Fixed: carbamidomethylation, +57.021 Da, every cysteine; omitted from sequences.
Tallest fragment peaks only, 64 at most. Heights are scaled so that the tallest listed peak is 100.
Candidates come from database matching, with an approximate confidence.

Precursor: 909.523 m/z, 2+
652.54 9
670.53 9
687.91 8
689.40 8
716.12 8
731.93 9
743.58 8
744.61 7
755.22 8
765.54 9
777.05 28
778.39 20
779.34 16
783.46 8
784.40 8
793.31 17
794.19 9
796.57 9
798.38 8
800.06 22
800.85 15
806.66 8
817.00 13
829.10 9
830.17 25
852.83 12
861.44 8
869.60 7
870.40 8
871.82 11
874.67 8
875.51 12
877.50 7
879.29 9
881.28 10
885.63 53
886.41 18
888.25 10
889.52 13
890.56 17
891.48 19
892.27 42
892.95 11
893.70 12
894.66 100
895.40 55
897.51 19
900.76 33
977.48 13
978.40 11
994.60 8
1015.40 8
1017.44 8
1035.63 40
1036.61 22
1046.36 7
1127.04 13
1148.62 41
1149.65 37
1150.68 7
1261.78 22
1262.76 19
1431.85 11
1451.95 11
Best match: VSSLGIILKPLNSEYGK - 0.90
Explained intensity: 39%
Bond coverage: 6 of 16
Precursor neutral mass: 1817.031 Da
Peak annotations:
- 894.66: b9-NH3
- 1148.62: y10
- 1035.63: y9
- 1149.65: y10 iso1
- 900.76: p-H2O^2+
- 1036.61: y9 iso1
- 1261.78: y11
- 1262.76: y11 iso1
- 889.52: y8-H2O
- 893.70: b9-H2O
- 1431.85: y13
- 1451.95: b14
- 652.54: b7-H2O
- 670.53: b7
- 765.54: b8-H2O
- 687.91: y12^2+
- 783.46: b8
- 1017.44: y9-H2O

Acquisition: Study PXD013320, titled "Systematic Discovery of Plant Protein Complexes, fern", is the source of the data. The sample comes from Ceratopteris richardii. Sample details: run type: fraction series; material: frond extract; extract: native extract, size exclusion chromatography. Peptides were produced with trypsin as the protease. Spectra were acquired on Orbitrap Fusion. Fragment tolerance: 0.5 m/z.